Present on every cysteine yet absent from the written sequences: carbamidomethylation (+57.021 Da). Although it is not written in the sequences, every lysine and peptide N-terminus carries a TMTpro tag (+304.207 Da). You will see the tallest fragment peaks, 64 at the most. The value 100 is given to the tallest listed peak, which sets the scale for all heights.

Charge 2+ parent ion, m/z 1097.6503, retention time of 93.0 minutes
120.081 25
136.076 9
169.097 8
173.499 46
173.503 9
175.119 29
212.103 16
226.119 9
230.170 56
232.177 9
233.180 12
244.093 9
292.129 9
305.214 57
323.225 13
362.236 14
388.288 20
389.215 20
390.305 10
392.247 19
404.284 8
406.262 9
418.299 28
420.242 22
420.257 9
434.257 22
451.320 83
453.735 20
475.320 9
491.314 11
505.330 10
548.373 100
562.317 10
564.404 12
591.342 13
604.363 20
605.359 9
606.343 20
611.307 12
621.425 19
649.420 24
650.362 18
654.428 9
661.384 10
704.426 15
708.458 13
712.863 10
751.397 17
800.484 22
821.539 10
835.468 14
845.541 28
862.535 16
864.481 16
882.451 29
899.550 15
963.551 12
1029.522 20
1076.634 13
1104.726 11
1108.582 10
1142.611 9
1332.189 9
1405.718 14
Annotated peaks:
y1 +K 451.32
y2 +P 548.37
y3 +T 649.42
y5 +PV 845.54
b1 +G 362.24
b2 +L 475.32
b3 +E 604.36
b4 +M[+15.9949] 751.40
b5 +L 864.48
b6 +V 963.55
b7 +L 1076.63
b5-CH4SO 800.48
b6-CH4SO 899.55
cleaved tag 305.21
Assignment: GLEM[+15.9949]LVLTATPVTPK
Posterior probability: 0.99
Other candidates: nothing close
Formula: C87[13C]14H174N18[15N]4O28S | Theoretical neutral mass: 2193.2940 Da | Precursor error: -3.6 ppm | Share of listed intensity explained: 36% | Cleavages seen: 11 of 14 | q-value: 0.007 | Species: Rattus norvegicus | Measured neutral mass: 2193.286 Da

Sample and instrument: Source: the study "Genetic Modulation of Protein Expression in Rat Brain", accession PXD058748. This one is from Rattus norvegicus. Proteolytic enzyme: trypsin. The instrument was Orbitrap Fusion, and the fragmentation method was HCD.